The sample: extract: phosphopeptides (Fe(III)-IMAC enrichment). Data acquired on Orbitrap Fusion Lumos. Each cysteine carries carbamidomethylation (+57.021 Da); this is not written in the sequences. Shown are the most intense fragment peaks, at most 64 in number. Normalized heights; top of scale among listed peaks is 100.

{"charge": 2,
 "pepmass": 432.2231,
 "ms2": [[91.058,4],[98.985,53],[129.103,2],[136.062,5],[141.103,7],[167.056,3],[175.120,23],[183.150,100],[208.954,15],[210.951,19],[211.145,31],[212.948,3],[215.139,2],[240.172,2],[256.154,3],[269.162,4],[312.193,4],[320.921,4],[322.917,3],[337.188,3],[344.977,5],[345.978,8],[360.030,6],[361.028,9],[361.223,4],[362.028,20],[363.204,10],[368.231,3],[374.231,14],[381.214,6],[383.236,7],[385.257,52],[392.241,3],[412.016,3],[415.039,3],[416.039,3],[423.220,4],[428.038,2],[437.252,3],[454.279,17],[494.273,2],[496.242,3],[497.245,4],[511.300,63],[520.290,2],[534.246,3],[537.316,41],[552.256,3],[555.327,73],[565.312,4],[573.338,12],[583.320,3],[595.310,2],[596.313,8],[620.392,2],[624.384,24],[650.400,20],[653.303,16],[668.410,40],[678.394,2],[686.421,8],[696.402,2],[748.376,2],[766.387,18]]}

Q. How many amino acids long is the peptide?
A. It contains 7 residues.

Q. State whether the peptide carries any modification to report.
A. Yes, list phosphorylation on S4.

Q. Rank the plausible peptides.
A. PLTS[Phospho]PLR
Est. probability: 0.99
Other contenders: none

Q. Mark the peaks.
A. {"y1": 175.120, "y3": 385.257, "y4": 552.256, "y5": 653.303, "y6": 766.387, "b2": 211.145, "b3": 312.193, "y3-NH3": 368.231, "y4-H3PO4": 454.279, "y4-H2O": 534.246, "y5-H3PO4": 555.327, "y6-H3PO4": 668.410, "y6-H2O": 748.376, "b4-H3PO4": 381.214, "a2": 183.150, "p-H3PO4++": 383.236, "p-H2O++": 423.220, "internal LT": 215.139}

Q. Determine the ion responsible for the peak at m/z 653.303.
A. m/z 653.303 = y5; the last 5 residues (TSPLR), charge 1+.

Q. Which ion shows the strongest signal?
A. The signal at m/z 183.150 corresponds to a2, namely the first 2 residues (PL), charge 1+, minus CO.

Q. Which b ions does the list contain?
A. b2 and b3.